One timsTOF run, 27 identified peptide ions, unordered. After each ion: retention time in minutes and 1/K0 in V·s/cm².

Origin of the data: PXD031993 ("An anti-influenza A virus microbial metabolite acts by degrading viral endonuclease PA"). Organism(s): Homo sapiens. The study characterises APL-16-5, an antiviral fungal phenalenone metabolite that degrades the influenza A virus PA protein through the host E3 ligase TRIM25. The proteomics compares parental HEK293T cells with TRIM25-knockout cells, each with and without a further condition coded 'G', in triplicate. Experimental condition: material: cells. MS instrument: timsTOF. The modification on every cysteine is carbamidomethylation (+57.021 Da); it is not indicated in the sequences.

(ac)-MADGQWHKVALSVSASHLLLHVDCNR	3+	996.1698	69.3	1.112
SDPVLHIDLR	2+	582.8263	45.1	0.913
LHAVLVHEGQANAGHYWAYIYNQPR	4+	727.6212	48.6	0.973
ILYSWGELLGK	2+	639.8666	76.2	0.950
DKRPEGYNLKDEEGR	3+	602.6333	9.0	0.846
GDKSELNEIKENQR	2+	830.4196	10.4	1.074
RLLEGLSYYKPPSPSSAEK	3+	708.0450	41.2	0.963
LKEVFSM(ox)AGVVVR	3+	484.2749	39.1	0.817
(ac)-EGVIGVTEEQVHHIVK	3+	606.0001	56.0	0.860
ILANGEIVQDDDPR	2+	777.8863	36.3	1.042
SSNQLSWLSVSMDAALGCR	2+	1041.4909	82.9	1.201
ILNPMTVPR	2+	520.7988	43.0	0.847
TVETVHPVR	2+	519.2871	9.8	0.858
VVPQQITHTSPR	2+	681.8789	14.9	1.024
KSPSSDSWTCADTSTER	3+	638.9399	16.1	0.857
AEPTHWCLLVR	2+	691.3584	47.0	0.997
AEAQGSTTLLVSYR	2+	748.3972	41.6	1.019
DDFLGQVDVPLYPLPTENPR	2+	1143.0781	83.5	1.277
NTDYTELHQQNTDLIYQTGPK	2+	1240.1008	40.2	1.304
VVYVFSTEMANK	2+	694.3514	50.0	1.001
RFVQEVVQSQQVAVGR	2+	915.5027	32.9	1.131
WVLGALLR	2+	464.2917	74.2	0.835
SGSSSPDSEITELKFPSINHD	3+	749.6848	58.9	0.905
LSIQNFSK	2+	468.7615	34.6	0.828
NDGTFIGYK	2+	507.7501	29.7	0.827
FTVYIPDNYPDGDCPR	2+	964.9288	59.5	1.153
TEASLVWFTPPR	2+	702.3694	70.2	0.974